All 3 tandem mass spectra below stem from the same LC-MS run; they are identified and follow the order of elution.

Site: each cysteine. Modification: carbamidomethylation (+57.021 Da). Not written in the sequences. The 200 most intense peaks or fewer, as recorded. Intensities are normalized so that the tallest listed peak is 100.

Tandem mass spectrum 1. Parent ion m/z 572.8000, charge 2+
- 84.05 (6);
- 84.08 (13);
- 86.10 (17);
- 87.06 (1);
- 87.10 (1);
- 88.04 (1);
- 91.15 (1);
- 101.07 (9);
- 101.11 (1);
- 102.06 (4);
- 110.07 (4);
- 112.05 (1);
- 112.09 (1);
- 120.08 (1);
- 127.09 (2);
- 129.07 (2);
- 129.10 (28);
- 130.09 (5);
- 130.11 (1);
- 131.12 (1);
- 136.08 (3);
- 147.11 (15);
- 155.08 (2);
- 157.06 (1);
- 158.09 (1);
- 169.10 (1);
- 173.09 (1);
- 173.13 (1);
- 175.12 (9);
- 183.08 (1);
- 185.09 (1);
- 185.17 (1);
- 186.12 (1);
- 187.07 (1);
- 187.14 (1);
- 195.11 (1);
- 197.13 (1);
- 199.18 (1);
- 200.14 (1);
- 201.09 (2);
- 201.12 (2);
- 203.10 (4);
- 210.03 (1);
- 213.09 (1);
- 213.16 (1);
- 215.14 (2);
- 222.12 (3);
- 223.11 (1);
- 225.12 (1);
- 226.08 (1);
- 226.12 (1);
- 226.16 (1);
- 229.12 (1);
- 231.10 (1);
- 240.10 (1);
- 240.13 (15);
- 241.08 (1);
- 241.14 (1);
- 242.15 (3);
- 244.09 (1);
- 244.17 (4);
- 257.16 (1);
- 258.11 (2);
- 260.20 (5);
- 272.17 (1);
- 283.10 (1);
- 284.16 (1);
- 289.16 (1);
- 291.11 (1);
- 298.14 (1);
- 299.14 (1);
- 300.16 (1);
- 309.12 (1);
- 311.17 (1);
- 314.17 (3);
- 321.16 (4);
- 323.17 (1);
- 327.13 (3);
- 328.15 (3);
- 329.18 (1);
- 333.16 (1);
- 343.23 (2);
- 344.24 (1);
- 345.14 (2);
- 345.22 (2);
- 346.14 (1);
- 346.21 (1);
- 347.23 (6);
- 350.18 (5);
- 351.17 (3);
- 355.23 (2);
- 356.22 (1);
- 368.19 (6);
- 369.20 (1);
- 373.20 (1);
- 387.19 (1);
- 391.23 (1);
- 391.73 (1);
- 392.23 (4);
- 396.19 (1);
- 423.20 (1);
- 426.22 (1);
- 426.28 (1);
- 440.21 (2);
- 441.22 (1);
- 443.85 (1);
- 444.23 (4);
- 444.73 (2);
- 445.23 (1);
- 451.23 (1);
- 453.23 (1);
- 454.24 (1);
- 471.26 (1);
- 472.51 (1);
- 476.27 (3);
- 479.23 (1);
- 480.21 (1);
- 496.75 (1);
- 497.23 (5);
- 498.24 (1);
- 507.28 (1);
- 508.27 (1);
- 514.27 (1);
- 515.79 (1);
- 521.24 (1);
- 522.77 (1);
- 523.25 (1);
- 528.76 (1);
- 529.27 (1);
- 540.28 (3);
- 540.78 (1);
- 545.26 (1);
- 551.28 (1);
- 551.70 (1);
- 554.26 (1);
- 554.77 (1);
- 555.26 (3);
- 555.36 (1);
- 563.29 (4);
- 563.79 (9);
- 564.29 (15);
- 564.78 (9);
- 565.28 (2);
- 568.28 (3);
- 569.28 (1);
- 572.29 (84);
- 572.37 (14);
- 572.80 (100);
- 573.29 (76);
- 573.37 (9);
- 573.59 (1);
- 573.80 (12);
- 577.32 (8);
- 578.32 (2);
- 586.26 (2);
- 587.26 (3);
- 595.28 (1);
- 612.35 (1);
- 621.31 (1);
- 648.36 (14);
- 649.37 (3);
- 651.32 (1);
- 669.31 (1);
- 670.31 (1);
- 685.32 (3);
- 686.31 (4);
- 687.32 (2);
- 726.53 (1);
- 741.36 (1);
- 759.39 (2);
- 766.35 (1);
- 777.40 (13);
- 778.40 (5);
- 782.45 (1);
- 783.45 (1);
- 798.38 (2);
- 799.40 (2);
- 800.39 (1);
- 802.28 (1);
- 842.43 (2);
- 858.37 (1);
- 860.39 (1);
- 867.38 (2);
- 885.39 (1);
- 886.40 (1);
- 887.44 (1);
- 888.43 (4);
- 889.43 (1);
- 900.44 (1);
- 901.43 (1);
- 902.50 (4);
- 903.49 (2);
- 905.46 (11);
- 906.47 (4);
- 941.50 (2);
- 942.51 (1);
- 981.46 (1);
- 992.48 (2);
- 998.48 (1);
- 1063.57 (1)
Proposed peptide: (-17.03)-QKQEATESLK [firm]
Chemical formula: C48H81N13O19
Ions assigned: p++ 572.80, y1-H2O 129.10, imm L/I 86.10, y1 147.11, b2 240.13, p-NH3++ 564.29, y6 648.36, imm K-NH3 84.08, y7 777.40, y8 905.46, imm Q 101.07, p-H2O++ 563.79, p-NH3++ isotope 564.78, y5 577.32, b3 368.19, y3 347.23, a1 84.05, y7 isotope 778.40, y1-NH3 130.09, b3-H2O 350.18, y2 260.20, b4 497.23, y8 isotope 906.47, y8-H2O++ 444.23, y8-NH3 888.43, imm E 102.06, int TE-CO 203.10, b2-H2O 222.12, y6 isotope 649.37, b5 568.28, y4 476.27, b3-NH3 351.17, a5 540.28, y5 isotope 578.32, int SL 201.12, int EA 201.09, int AT-H2O 155.08, int QE 258.11, b8-H2O 867.38, p-NH3++ 2nd isotope 565.28, y8-NH3++ 444.73, y7-H2O 759.39, b8 885.39, b4-NH3 480.21, b5 isotope 569.28, y1-H2O isotope 130.11, y8-H2O 887.44, imm L/I isotope 87.10, b6 669.31, b6-H2O 651.32, b4-H2O 479.23, int KQ 257.16, b3 isotope 369.20, y8++ 453.23, int TE 231.10, b2-NH3 223.11, int AT 173.09, b9-NH3 981.46, b2 isotope 241.14, int SL-CO 173.13, b9 998.48, b4 isotope 498.24, int TE-H2O 213.09, imm K 101.11, int QE-H2O 240.10, int EA-H2O 183.08, y5++ 289.16, y8-NH3++ isotope 445.23

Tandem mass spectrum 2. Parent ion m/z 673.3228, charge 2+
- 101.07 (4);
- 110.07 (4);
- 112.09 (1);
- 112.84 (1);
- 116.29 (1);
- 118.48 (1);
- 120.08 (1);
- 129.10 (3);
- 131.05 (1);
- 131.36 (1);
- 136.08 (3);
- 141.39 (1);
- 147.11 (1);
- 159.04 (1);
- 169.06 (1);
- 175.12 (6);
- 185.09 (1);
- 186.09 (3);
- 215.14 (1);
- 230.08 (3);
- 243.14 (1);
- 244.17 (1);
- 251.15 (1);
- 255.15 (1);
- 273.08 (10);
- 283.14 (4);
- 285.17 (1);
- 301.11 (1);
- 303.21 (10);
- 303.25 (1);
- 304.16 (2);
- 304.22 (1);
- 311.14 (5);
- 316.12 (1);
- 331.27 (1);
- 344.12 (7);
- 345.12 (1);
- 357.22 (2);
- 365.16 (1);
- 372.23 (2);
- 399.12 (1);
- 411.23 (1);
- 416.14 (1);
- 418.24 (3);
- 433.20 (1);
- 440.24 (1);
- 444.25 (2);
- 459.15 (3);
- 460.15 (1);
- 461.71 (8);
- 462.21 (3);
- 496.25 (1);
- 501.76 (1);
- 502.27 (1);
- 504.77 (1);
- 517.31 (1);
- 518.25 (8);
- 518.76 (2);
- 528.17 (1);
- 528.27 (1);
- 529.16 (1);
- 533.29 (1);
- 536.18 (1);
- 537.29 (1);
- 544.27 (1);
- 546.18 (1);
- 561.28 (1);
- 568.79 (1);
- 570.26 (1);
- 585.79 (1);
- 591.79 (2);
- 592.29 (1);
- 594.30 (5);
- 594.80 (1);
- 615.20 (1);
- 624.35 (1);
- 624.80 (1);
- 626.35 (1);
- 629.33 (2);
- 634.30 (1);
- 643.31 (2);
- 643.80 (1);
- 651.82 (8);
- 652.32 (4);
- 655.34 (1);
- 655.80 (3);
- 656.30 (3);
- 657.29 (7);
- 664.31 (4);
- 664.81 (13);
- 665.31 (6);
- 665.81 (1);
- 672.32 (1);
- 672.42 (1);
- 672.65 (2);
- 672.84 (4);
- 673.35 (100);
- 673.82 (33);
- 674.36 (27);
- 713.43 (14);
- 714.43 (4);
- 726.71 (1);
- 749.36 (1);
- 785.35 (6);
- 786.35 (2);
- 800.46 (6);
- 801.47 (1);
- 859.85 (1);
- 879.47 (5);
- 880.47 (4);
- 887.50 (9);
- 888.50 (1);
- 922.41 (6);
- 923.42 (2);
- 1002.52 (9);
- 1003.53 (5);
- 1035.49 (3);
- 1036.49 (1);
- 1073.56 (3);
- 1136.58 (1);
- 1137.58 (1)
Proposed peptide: (+43.01)-DNADSSPVVDKR [firm]
Chemical formula: C53H88N18O23
Ions assigned: y6 713.43, p-NH3++ 664.81, b2 273.08, y2 303.21, y8 887.50, y9 1002.52, b3 344.12, y1 175.12, p-NH3++ isotope 665.31, y7 800.46, y11++ 594.30, y9 isotope 1003.53, y6 isotope 714.43, p-H2O++ 664.31, y3 418.24, y10 1073.56, int NA 186.09, b4 459.15, y8++ 444.25, y6++ 357.22, int NAD 301.11, y8 isotope 888.50, y11++ isotope 594.80, b5 546.18, y9++ 501.76, y10++ 537.29, y4 517.31, y7 isotope 801.47, int PVVD 411.23, b1 159.04, b6-H2O 615.20, a3 316.12, b5-H2O 528.17, int SP 185.09, p-NH3++ 2nd isotope 665.81, a1 131.05, y11-NH3++ 585.79, y2 isotope 304.22, b4 isotope 460.15, y9++ isotope 502.27, imm R-NH3 112.09, b5-NH3 529.16, b3 isotope 345.12

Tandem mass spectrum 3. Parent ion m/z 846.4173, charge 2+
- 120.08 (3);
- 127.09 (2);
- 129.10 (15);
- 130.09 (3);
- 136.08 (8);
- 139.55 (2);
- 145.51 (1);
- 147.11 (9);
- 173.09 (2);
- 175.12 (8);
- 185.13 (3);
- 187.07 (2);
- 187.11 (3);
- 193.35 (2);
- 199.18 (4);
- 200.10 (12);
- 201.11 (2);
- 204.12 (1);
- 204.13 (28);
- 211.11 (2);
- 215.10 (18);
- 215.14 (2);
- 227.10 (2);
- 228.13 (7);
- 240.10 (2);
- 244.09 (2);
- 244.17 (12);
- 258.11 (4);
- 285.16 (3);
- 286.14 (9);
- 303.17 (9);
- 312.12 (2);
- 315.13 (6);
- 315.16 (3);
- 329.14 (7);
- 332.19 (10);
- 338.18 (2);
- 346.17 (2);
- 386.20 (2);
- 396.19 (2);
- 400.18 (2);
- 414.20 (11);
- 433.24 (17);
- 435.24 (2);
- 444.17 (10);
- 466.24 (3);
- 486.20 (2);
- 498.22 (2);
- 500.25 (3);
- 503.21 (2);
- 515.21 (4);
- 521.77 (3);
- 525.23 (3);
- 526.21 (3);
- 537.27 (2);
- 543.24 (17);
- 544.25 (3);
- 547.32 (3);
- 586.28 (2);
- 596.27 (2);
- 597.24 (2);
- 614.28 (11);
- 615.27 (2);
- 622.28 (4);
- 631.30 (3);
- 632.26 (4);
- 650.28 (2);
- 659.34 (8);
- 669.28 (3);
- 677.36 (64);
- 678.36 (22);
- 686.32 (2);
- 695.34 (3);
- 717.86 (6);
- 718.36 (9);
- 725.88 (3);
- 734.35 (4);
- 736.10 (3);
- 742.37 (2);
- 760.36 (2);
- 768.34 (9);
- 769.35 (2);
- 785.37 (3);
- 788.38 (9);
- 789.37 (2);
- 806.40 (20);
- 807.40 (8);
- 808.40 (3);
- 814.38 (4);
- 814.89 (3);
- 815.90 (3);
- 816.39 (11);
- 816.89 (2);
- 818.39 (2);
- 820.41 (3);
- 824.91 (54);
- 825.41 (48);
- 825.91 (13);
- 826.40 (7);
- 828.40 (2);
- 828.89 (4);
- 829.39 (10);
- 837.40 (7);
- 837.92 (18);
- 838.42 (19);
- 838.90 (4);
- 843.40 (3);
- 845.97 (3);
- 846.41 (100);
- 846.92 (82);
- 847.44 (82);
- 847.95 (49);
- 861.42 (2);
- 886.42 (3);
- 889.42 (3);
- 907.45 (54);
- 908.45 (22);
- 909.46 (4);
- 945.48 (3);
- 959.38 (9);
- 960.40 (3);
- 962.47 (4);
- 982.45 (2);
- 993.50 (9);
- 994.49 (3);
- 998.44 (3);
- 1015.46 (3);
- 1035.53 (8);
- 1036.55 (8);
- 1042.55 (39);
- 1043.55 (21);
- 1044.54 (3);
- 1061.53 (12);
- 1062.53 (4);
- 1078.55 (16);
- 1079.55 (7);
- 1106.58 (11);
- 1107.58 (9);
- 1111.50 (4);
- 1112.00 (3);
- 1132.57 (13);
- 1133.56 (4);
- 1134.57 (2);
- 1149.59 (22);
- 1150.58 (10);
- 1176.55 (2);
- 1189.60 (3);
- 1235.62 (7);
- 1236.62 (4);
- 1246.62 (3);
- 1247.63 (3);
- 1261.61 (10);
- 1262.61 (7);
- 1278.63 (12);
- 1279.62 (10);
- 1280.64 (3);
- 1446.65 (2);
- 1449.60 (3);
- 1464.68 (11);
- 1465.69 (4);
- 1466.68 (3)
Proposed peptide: VDAQEAK(+43.01)TEPFTQGK [firm]
Chemical formula: C72H114N20O27
Ions assigned: p++ 846.41, y6 677.36, y8 907.45, y2 204.13, y8 isotope 908.45, y6 isotope 678.36, y10 1149.59, y7 806.40, b2 215.10, b5 543.24, y4 433.24, y9 1078.55, y1-H2O 129.10, y10-NH3 1132.57, y11 1278.63, int AQ 200.10, y9-NH3 1061.53, b4 414.20, b6 614.28, y11-NH3 1261.61, y3 332.19, y10 isotope 1150.58, y11 isotope 1279.62, int DAQE 444.17, b3 286.14, y14-NH3++ 788.38, y1 147.11, b7-NH3 768.34, y11-NH3 isotope 1262.61, y9 isotope 1079.55, int AQE 329.14, p-H2O++ 837.40, int DAQ 315.13, int QE 258.11, y9-NH3 isotope 1062.53, y8 2nd isotope 909.46, b5-NH3 526.21, b7 785.37, y12-NH3++ 695.34, b9 1015.46, imm F 120.08, y1-NH3 130.09, b8 886.42, y3-NH3 315.16, y11 2nd isotope 1280.64, y11-NH3++ 631.30, a2 187.11, b9-NH3 998.44, b5 isotope 544.25, int QEAK(+43.01) 500.25, b5-H2O 525.23, b4-H2O 396.19, int DA 187.07, b6 isotope 615.27, b7-NH3 isotope 769.35, b6-H2O 596.27, a4 386.20, b6-NH3 597.24, int AQEA 400.18, a6 586.28, int QE-H2O 240.10, int AQ isotope 201.11, int EP 227.10, int PFT 346.17

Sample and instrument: Taxon: Homo sapiens. Recorded for this sample: material: glioblastoma cell line cells. MS2 fragmentation method: HCD.